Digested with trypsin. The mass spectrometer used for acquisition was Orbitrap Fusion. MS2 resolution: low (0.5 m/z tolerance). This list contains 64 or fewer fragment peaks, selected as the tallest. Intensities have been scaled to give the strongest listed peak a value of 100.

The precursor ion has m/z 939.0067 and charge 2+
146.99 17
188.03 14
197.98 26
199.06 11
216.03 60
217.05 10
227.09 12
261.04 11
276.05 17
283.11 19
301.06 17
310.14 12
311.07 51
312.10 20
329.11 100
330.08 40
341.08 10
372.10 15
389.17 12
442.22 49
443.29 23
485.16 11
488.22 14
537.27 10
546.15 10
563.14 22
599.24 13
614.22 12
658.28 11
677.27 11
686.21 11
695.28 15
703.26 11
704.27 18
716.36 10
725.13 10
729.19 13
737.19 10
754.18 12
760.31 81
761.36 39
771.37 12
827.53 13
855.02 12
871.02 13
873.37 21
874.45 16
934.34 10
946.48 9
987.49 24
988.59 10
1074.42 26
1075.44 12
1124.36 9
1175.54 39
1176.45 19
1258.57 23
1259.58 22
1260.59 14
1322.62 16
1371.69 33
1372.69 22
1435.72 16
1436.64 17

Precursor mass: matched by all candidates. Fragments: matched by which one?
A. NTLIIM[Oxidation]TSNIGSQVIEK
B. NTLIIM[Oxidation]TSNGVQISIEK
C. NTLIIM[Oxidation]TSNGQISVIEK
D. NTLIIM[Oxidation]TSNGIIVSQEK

Answer: A

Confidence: confident
Marked peaks: 146.99 y1, 188.03 a2, 197.98 b2-H2O, 216.03 b2, 276.05 y2, 301.06 a3, 311.07 b3-H2O, 329.11 b3, 372.10 y3-NH3, 389.17 y3, 442.22 b4, 488.22 y4, 537.27 b5-H2O, 599.24 y5-NH3, 703.26 y6, 760.31 y7, 761.36 y7 M+1, 873.37 y8, 987.49 y9, 988.59 y9 M+1, 1074.42 y10, 1075.44 y10 M+1, 1175.54 y11, 1176.45 y11 M+1, 1322.62 y12, 1371.69 b13-H2O, 1372.69 b13-H2O M+1, 1435.72 y13, 1436.64 y13 M+1